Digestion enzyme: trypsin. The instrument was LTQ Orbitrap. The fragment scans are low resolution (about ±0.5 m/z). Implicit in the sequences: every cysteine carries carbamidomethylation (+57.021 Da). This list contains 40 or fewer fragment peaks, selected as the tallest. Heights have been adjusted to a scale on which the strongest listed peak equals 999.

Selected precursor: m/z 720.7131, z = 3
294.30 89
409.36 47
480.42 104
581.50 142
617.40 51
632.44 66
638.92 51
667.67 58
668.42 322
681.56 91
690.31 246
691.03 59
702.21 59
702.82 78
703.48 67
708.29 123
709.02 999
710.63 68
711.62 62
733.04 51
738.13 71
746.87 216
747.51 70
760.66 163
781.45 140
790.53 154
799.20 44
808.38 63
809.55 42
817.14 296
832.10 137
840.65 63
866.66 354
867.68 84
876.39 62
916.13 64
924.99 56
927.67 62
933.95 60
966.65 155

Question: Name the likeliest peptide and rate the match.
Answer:
- IDTVVISAQHADEISTADLR[+6.0201] | 0.99

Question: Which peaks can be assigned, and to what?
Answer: 294.30 y2, 409.36 y3, 480.42 y4, 581.50 y5, 668.42 y6, 681.56 y12++ or b13-H2O++, 690.31 b13++, 746.87 b14++, 760.66 y14++, 790.53 b15++, 817.14 y15++, 832.10 b16-H2O++, 866.66 y16++, 916.13 y17++, 927.67 b9, 933.95 b18++, 966.65 y18++